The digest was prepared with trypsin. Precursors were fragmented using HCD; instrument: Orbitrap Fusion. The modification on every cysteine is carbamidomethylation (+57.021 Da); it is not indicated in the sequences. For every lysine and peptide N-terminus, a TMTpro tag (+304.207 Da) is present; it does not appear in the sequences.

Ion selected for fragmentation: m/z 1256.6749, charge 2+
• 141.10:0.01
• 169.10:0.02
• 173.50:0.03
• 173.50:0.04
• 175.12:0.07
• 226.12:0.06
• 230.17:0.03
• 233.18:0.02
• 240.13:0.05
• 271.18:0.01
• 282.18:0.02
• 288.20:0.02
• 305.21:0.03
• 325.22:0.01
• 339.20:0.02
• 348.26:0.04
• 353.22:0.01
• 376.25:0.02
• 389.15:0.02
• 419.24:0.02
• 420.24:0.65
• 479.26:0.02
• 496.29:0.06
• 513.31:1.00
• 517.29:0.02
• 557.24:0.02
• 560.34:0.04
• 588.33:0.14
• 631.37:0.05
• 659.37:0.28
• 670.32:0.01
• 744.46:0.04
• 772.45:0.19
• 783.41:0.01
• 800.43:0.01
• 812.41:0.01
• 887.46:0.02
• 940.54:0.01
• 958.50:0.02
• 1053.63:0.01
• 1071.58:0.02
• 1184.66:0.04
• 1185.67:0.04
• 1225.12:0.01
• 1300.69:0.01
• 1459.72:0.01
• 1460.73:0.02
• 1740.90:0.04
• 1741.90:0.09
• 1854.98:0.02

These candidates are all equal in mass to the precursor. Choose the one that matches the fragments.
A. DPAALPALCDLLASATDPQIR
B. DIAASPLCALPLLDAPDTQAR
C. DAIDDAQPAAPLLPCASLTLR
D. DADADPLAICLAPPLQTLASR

Answer: A (DPAALPALCDLLASATDPQIR).

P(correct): 99%
Annotated peaks: int PA-CO (141.10); int PA (169.10); y_1 (175.12); int PQ (226.12); int PAA (240.13); y_2-NH3 (271.18); int ALP (282.18); y_2 (288.20); whole tag (305.21); int PQI (339.20); int PAAL (353.22); int LCD (389.15); b_1 (420.24); y_4-NH3 (496.29); y_4 (513.31); b_2 (517.29); int PALCD (557.24); a_3 (560.34); b_3 (588.33); a_4 (631.37); b_4 (659.37); int PALCDL (670.32); a_5 (744.46); b_5 (772.45); y_7-NH3 (783.41); y_7 (800.43); y_8 (887.46); b_7 (940.54); y_9 (958.50); b_8 (1053.63); y_10 (1071.58); y_11 (1184.66); y_11 iso1 (1185.67); y_13 (1459.72); y_16 (1740.90)